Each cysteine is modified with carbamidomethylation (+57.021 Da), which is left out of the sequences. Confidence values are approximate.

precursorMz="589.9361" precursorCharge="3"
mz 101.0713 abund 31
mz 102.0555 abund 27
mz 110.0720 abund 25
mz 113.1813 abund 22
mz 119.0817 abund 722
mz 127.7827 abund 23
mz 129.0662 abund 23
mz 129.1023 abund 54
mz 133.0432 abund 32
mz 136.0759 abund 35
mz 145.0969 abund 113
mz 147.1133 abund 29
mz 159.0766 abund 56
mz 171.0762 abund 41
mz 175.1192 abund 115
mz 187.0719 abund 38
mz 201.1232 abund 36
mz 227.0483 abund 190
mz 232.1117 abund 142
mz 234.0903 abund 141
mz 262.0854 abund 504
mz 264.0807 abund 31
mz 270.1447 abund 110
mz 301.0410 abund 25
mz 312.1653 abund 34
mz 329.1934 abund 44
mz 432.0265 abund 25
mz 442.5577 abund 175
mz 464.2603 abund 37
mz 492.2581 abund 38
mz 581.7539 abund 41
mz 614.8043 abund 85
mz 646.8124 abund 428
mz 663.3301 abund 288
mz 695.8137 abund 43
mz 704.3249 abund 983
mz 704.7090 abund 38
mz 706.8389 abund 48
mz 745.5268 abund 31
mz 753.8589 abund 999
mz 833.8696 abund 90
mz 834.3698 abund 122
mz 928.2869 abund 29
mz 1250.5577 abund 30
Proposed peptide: TCVDINECQRYPGR
How sure: very strong
Modified residues: only the fixed ones
Bonds covered: 7 of 13
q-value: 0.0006
Protein: Fibulin-1 (Fbln1, Q08879)
Residues: 398-411
Species: Mus musculus
What each peak is:
ion	m/z
imm Q	101.0713
imm E	102.0555
imm C(cam)	133.0432
imm Y	136.0759
y1	175.1192
a2	234.0903
b2	262.0854
y3-17	312.1653
y3	329.1934
y4	492.2581
y9-17^2+	581.7539
y10^2+	646.8124
y11-17^2+	695.8137
y11^2+	704.3249
y12^2+	753.8589
y13^2+	833.8696
y13^2+ isotope	834.3698

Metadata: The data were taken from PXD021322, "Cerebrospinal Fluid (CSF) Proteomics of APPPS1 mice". Organism: Mus musculus. The study explores proteome changes in the cerebrospinal fluid of APPPS1 transgenic mice, a model of β-amyloidosis, across age and disease. The aim is to relate cerebrospinal fluid protein changes to disease-state microglia signatures. Sample conditions: material: cerebrospinal fluid; time: adult. The proteins underwent trypsin digestion. Spectra were recorded on Q Exactive using HCD fragmentation.